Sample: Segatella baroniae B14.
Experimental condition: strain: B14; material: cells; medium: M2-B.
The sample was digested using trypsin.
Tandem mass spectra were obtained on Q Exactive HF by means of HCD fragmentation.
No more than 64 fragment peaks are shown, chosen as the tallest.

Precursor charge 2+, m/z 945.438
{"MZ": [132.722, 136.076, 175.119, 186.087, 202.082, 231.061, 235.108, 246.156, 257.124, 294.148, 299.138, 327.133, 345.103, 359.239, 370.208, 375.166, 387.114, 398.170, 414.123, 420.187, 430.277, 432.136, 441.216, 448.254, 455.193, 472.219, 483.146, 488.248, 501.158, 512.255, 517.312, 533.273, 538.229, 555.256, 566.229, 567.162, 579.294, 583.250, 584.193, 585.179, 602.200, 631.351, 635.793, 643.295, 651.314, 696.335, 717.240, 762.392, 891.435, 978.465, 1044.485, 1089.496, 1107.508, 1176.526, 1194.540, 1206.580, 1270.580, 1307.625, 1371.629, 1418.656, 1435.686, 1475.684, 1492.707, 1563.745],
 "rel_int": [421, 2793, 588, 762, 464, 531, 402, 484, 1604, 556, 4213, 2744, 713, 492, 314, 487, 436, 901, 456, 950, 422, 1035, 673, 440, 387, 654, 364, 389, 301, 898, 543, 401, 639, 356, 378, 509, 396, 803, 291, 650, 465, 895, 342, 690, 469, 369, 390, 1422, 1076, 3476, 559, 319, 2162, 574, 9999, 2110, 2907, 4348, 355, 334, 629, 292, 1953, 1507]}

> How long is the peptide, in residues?
It has 17 residues.

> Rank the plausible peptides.
- YYAGQISESEMNSALAR	very strong

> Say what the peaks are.
175.119 y1, 246.156 y2, 359.239 y3, 430.277 y4, 517.312 y5, 631.351 y6, 762.392 y7, 891.435 y8, 978.465 y9, 1107.508 y10, 1194.540 y11, 1307.625 y12, 1435.686 y13, 1492.707 y14, 1563.745 y15, 327.133 b2, 398.170 b3, 455.193 b4, 583.250 b5, 696.335 b6, 1089.496 y10-H2O, 1176.526 y11-H2O, 1418.656 y13-NH3, 1475.684 y14-NH3, 566.229 b5-NH3, 299.138 a2, 555.256 a5, 186.087 int GQ, 202.082 int NS, 235.108 int YA, 257.124 int AGQ, 370.208 int AGQI, 420.187 int YAGQ, 136.076 Imm-Y
Likely co-fragmented peptide: DDNSSTPESNSLMAFM(+15.99)K, 2+, precursor 945.40. Ions: 231.061 b2, 294.148 y2, 345.103 b3, 432.136 b4, 441.216 y3, 512.255 y4, 643.295 y5, 1044.485 y9, 1270.580 y11, 1371.629 y12